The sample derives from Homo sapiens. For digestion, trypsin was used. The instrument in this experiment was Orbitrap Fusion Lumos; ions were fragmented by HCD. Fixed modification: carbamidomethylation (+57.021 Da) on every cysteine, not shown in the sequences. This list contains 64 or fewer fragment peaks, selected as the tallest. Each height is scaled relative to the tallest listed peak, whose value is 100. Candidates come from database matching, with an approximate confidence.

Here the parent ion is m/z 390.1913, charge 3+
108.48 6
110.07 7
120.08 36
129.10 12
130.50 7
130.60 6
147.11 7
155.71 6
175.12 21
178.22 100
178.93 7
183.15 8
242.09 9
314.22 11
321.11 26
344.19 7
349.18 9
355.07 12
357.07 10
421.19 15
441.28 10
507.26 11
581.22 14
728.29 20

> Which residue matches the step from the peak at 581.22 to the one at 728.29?
Gap 147.07: phenylalanine (F), residue mass 147.07.

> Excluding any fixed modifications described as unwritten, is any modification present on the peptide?
Yes (a diglycine remnant of ubiquitin on K1).

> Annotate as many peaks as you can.
mz,ion
120.08,imm. F
175.12,y1
728.29,y5
421.19,y3
581.22,y4
314.22,a2
441.28,b3

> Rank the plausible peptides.
K[+114.0429]VVFCMDR
Assignment confidence: very high, 98%

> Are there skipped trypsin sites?
It has none.

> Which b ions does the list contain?
b3.

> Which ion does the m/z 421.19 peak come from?
What appears at m/z 421.19 is y3, namely the last 3 residues (MDR), charge 1+.